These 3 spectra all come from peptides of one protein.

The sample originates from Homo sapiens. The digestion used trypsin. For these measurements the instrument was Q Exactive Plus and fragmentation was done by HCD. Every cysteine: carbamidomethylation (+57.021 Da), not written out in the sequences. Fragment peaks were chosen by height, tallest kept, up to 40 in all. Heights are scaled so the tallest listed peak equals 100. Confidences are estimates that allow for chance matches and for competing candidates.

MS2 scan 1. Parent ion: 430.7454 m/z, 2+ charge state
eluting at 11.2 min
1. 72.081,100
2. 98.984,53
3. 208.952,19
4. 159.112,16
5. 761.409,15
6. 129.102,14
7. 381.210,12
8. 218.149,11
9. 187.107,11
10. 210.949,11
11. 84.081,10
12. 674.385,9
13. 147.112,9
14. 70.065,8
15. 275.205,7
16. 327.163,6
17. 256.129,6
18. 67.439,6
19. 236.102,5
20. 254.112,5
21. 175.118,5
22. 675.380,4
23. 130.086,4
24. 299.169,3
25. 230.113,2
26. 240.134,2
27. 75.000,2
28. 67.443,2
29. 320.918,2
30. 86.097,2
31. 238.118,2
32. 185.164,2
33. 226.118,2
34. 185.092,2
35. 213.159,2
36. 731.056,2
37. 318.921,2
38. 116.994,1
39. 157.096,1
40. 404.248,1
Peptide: VSGNVEKK
Assignment confidence: 99%
Peak annotations:
1. 72.081,100 imm V
2. 98.984,53 unassigned
3. 208.952,19 unassigned
4. 159.112,16 a2
5. 761.409,15 y7
6. 129.102,14 y1-H2O
7. 381.210,12 y7^2
8. 218.149,11 unassigned
9. 187.107,11 b2
10. 210.949,11 unassigned
11. 84.081,10 imm K-NH3
12. 674.385,9 y6
13. 147.112,9 y1
14. 70.065,8 unassigned
15. 275.205,7 y2
16. 327.163,6 unassigned
17. 256.129,6 unassigned
18. 67.439,6 unassigned
19. 236.102,5 unassigned
20. 254.112,5 unassigned
21. 175.118,5 unassigned
22. 675.380,4 unassigned
23. 130.086,4 y1-NH3
24. 299.169,3 unassigned
25. 230.113,2 unassigned
26. 240.134,2 unassigned
27. 75.000,2 unassigned
28. 67.443,2 unassigned
29. 320.918,2 unassigned
30. 86.097,2 unassigned
31. 238.118,2 unassigned
32. 185.164,2 unassigned
33. 226.118,2 b3-H2O
34. 185.092,2 unassigned
35. 213.159,2 unassigned
36. 731.056,2 unassigned
37. 318.921,2 unassigned
38. 116.994,1 unassigned
39. 157.096,1 unassigned
40. 404.248,1 y3

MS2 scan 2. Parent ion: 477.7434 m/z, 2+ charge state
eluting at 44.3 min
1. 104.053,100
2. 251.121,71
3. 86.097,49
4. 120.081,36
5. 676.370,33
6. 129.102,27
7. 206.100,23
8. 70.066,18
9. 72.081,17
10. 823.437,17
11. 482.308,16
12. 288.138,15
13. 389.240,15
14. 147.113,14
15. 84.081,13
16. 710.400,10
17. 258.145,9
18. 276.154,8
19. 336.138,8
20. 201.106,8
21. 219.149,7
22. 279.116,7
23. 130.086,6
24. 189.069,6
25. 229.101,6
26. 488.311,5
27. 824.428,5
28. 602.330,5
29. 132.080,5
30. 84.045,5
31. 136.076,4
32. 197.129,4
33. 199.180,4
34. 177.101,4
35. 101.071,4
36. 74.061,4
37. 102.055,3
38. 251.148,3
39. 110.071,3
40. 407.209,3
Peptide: MFGMVLEK
Assignment confidence: 99%
Peak annotations:
1. 104.053,100 imm M
2. 251.121,71 a2
3. 86.097,49 imm L/I
4. 120.081,36 imm F
5. 676.370,33 y6
6. 129.102,27 y1-H2O
7. 206.100,23 unassigned
8. 70.066,18 unassigned
9. 72.081,17 imm V
10. 823.437,17 y7
11. 482.308,16 unassigned
12. 288.138,15 internal GMV
13. 389.240,15 y3
14. 147.113,14 y1
15. 84.081,13 imm K-NH3
16. 710.400,10 unassigned
17. 258.145,9 y2-H2O
18. 276.154,8 y2
19. 336.138,8 b3
20. 201.106,8 unassigned
21. 219.149,7 unassigned
22. 279.116,7 b2
23. 130.086,6 y1-NH3
24. 189.069,6 internal GM
25. 229.101,6 unassigned
26. 488.311,5 y4
27. 824.428,5 unassigned
28. 602.330,5 unassigned
29. 132.080,5 unassigned
30. 84.045,5 imm E-H2O
31. 136.076,4 unassigned
32. 197.129,4 unassigned
33. 199.180,4 unassigned
34. 177.101,4 unassigned
35. 101.071,4 unassigned
36. 74.061,4 unassigned
37. 102.055,3 imm E
38. 251.148,3 unassigned
39. 110.071,3 unassigned
40. 407.209,3 unassigned

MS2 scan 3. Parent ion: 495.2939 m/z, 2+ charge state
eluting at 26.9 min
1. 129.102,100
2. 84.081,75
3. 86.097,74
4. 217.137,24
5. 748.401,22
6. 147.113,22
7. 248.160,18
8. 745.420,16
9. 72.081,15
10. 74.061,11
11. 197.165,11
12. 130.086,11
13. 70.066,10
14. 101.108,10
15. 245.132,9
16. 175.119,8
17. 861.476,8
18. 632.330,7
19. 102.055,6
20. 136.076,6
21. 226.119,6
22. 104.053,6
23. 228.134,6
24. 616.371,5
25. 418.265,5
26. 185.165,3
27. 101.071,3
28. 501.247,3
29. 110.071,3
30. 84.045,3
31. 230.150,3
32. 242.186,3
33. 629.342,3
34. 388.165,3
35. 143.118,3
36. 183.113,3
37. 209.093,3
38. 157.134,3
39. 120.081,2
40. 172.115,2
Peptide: KICAVGITK
Assignment confidence: 99%
Peak annotations:
1. 129.102,100 y1-H2O
2. 84.081,75 imm K-NH3
3. 86.097,74 imm L/I
4. 217.137,24 unassigned
5. 748.401,22 y7
6. 147.113,22 y1
7. 248.160,18 y2
8. 745.420,16 unassigned
9. 72.081,15 imm V
10. 74.061,11 imm T
11. 197.165,11 unassigned
12. 130.086,11 y1-NH3
13. 70.066,10 unassigned
14. 101.108,10 a1
15. 245.132,9 unassigned
16. 175.119,8 unassigned
17. 861.476,8 unassigned
18. 632.330,7 unassigned
19. 102.055,6 unassigned
20. 136.076,6 unassigned
21. 226.119,6 unassigned
22. 104.053,6 unassigned
23. 228.134,6 internal AVG
24. 616.371,5 unassigned
25. 418.265,5 y4
26. 185.165,3 unassigned
27. 101.071,3 unassigned
28. 501.247,3 unassigned
29. 110.071,3 unassigned
30. 84.045,3 unassigned
31. 230.150,3 y2-H2O
32. 242.186,3 b2
33. 629.342,3 b6
34. 388.165,3 internal CAVG
35. 143.118,3 unassigned
36. 183.113,3 unassigned
37. 209.093,3 unassigned
38. 157.134,3 unassigned
39. 120.081,2 unassigned
40. 172.115,2 unassigned

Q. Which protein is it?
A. Exportin-2 (CSE1L, P55060).

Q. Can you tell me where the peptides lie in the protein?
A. MFGMVLEK (817-824), VSGNVEKK (833-840), KICAVGITK (840-848).

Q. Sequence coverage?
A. 24 of its 971 residues (2%).